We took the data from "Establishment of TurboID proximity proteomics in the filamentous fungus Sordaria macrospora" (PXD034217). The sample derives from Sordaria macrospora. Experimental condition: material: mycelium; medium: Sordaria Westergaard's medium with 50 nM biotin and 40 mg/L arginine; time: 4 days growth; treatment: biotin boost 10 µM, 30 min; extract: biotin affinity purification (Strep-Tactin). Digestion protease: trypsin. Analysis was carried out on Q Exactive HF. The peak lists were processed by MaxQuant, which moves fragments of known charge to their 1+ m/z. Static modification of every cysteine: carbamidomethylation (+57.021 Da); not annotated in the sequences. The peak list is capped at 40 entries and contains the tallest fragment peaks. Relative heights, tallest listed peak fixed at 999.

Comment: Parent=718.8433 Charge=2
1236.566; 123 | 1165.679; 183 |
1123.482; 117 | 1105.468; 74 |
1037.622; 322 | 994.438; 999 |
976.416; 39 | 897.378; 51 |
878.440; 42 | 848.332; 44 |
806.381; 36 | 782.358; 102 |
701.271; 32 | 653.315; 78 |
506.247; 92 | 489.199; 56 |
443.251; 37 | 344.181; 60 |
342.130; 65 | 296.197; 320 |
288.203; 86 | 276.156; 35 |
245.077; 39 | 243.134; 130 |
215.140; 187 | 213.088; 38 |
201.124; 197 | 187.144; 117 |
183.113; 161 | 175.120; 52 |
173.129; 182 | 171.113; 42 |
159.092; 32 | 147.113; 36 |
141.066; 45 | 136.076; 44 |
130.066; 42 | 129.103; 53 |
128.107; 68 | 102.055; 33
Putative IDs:
1. VTLEPDEFTEEK | firm
Mods: none
Molecular formula: C63H97N13O25
Error: +0.1 ppm
Matched intensity: 75%
Protein match: arginyltransferase (SMACR_12593, A0A8S8ZGI7)
Observed mass: 1435.672 Da
Order not shown by the fragments: V1-T2, T9-E10
Interpreted peaks:
1236.566; 123 y(10) | 1165.679; 183 none |
1123.482; 117 y(9) | 1105.468; 74 y(9)-H2O |
1037.622; 322 none | 994.438; 999 y(8) |
976.416; 39 none | 897.378; 51 y(7) |
878.440; 42 none | 848.332; 44 none |
806.381; 36 none | 782.358; 102 y(6) |
701.271; 32 none | 653.315; 78 y(5) |
506.247; 92 y(4) | 489.199; 56 int PDEF |
443.251; 37 b(4) | 344.181; 60 int TLE |
342.130; 65 int EPD | 296.197; 320 b(3)-H2O |
288.203; 86 none | 276.156; 35 y(2) |
245.077; 39 int DE | 243.134; 130 int LE |
215.140; 187 int TL | 213.088; 38 int PD |
201.124; 197 b(2) | 187.144; 117 int TL-CO |
183.113; 161 b(2)-H2O | 175.120; 52 none |
173.129; 182 a(2) | 171.113; 42 none |
159.092; 32 none | 147.113; 36 y(1) |
141.066; 45 none | 136.076; 44 none |
130.066; 42 none | 129.103; 53 y(1)-H2O |
128.107; 68 none | 102.055; 33 immonium E